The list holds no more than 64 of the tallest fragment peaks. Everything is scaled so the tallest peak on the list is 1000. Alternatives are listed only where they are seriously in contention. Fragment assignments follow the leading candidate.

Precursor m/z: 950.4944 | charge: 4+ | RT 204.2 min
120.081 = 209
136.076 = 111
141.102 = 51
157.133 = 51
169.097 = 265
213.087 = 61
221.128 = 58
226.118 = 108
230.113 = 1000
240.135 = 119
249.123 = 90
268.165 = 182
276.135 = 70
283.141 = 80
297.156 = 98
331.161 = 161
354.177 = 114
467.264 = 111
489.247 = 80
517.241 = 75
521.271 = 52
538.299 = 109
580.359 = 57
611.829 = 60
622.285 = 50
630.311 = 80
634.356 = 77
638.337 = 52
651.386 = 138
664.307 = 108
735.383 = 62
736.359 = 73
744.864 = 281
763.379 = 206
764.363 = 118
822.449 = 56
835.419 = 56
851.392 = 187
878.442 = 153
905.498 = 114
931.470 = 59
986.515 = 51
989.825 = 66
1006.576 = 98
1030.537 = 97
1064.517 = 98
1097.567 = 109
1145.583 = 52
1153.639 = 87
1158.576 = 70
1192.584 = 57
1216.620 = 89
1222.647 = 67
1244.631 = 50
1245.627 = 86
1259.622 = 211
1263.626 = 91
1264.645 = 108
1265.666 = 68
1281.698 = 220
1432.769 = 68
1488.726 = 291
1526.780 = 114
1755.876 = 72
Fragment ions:
230.113,y2 +PN
331.161,y3 +T
851.392,y7
1064.517,y9 +GR
1192.584,y10 +Q
1263.626,y11 +A
1488.726,y13 +PQ
744.864,y13++
1755.876,y16 +PAV
878.442,y16++
1259.622,y24++
467.264,b5
538.299,b6 +A
651.386,b7 +I
1006.576,b10 +LNQ
1153.639,b11 +F
1281.698,b12 +Q
213.087,y2-NH3
736.359,y13-NH3++
521.271,b6-NH3
634.356,b7-NH3
1264.645,b12-NH3
1432.769,b14-NH3
157.133,a2
141.102,internal PA-CO
169.097,internal PA
226.118,internal QP
240.135,internal PAA
268.165,internal VPA
276.135,internal QF
283.141,internal PAN
297.156,internal QPA
354.177,internal PANA
517.241,internal PAAGGY
622.285,internal PPYYT
638.337,internal PQAQGR
120.081,immonium F
136.076,immonium Y
Call: ALPANAILNQFQPAAGGYFVPAVPQAQGRPPYYTPN
Conf.: 90%
Next best: none in contention
Modified residues: none
Elemental formula: C177H260N46O48
Theoretical neutral mass: 3797.9318 Da
Mass error: +4.4 ppm
Cleavages seen: 14 of 35
Source protein: Polyadenylate-binding protein 4 (PABPC4, Q13310)
Organism: Homo sapiens
Measured neutral mass: 3797.948 Da

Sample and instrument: Source species: Homo sapiens. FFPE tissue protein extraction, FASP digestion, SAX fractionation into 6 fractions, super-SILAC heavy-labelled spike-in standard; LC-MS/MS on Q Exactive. Recorded for this sample: material: prostate tissue, FFPE radical prostatectomy; extract: whole cell protein extract, FASP digest; method: super-SILAC spike-in, SAX fractionation, Q Exactive. Fragmentation used: HCD.